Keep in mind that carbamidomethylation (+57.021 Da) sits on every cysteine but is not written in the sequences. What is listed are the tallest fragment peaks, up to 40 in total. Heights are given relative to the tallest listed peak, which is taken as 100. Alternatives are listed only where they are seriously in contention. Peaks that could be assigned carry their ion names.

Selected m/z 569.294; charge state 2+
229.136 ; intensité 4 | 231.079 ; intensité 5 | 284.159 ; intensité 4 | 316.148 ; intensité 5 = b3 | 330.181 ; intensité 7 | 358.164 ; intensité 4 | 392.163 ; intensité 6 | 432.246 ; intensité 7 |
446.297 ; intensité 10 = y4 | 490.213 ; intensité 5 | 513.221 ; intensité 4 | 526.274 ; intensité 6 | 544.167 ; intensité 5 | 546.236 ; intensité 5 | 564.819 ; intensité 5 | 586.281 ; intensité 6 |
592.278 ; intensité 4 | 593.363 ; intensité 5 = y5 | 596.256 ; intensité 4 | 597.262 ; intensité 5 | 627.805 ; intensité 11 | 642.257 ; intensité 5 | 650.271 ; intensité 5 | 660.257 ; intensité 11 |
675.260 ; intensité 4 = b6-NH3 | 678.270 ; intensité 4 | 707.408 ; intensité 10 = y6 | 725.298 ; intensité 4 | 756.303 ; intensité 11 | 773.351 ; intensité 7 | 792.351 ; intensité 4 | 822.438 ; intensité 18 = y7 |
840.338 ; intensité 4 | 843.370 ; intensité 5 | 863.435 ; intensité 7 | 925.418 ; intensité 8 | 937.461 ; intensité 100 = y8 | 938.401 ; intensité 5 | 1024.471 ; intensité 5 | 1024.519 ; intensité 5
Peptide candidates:
1. SLDDNFSVIK - 99%
Chemical formula: C50H80N12O18
Explained intensity: 45%
Backbone bonds with an ion: 5 of 9
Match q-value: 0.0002
Precursor neutral mass: 1136.573 Da
Stretches of unproven order: S1-L2, S7-K10

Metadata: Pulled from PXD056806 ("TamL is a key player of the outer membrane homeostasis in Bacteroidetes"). The sample comes from Flavobacterium johnsoniae. Sample conditions: medium: CYE medium. Proteolysis: trypsin. The mass spectrometer was timsTOF Pro.